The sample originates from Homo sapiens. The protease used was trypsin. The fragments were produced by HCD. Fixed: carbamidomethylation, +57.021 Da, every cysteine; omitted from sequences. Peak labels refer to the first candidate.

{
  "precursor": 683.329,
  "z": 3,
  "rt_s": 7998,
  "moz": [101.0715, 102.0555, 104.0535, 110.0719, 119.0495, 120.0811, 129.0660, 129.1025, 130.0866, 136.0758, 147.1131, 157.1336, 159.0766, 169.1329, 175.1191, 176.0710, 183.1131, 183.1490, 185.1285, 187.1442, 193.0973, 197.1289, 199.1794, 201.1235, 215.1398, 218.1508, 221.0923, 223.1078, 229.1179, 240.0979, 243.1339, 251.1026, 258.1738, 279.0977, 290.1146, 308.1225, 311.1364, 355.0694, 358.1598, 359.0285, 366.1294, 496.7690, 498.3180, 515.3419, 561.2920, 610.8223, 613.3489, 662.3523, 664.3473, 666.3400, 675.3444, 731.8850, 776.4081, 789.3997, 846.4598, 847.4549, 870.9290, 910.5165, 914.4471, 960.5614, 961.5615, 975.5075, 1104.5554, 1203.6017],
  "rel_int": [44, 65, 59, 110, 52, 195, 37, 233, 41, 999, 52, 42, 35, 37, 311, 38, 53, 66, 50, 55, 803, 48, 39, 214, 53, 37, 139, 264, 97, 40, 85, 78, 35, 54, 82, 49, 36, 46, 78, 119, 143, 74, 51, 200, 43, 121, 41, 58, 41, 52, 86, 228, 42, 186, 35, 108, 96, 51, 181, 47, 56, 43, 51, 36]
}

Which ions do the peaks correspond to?
Imm-Y 136.0758; a2 193.0973; y1 175.1191; int YS-CO 223.1078; y12++ 731.8850; int DL-CO 201.1235; y4 515.3419; y13++ 789.3997; y15++ 914.4471; int SYD 366.1294; b2 221.0923; y10++ 610.8223; int DL 229.1179; y14++ 870.9290; y11++ 675.3444; int LE 243.1339; b3-H2O 290.1146; int YS 251.1026; int DLE 358.1598; y8++ 496.7690; Imm-E 102.0555; int YD 279.0977; int LE-CO 215.1398; y11-H2O++ 666.3400; y4-NH3 498.3180; int LA 185.1285; b3 308.1225; Imm-Q 101.0715; y9++ 561.2920; y8-NH3 975.5075; int LA-CO 157.1336; y6-NH3 776.4081; y10-NH3 1203.6017; y7-H2O 846.4598; y4++ 258.1738

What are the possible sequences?
#1 GYSYDLEVEQAYDLARR | 99%

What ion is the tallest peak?
What appears at m/z 136.0758 is Imm-Y, namely the immonium ion of tyrosine.

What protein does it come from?
Proteasome subunit beta type-5 (PSMB5, P28074), residues 201 to 217.

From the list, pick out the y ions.
y1, y4, y8, y9, y10, y11, y12, y13, y14 and y15.